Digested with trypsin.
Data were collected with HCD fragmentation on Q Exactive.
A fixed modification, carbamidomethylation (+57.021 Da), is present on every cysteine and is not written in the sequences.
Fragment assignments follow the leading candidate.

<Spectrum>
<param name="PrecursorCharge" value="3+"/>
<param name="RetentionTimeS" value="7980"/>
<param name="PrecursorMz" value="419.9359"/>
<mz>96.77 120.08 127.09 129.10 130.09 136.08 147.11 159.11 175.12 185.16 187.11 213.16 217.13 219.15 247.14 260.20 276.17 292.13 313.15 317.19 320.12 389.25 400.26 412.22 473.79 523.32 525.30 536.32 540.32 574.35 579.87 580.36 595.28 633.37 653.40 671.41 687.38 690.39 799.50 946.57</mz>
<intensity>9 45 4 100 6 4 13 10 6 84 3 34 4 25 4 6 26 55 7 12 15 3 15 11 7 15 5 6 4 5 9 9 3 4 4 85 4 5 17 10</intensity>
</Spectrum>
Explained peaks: 147.11: y1 +K | 260.20: y2 +L | 574.35: y5 +SQV | 671.41: y6 +P | 799.50: y7 +K | 400.26: y7^2 | 946.57: y8 +F | 473.79: y8^2 | 523.32: y9^2 +V | 579.87: y10^2 +L | 213.16: b2 +VL | 129.10: y1-H2O | 130.09: y1-NH3 | 653.40: y6-H2O | 185.16: a2 | 219.15: internal VF-CO | 247.14: internal VF | 276.17: internal FK | 313.15: internal PSQ | 412.22: internal PSQV | 525.30: internal PSQVL | 120.08: imm(F) | 580.36: y10^2 isotope
Candidates: {"VLVFKPSQVLK": 0.99}
Modified residues: none
Elemental formula: C61H104N14O14
Calculated monoisotopic mass: 1256.7856 Da
Precursor mass error: +0.2 ppm
Bond coverage: 8 of 10
Neutral mass: 1256.786 Da
Order not shown by the fragments: S7-V9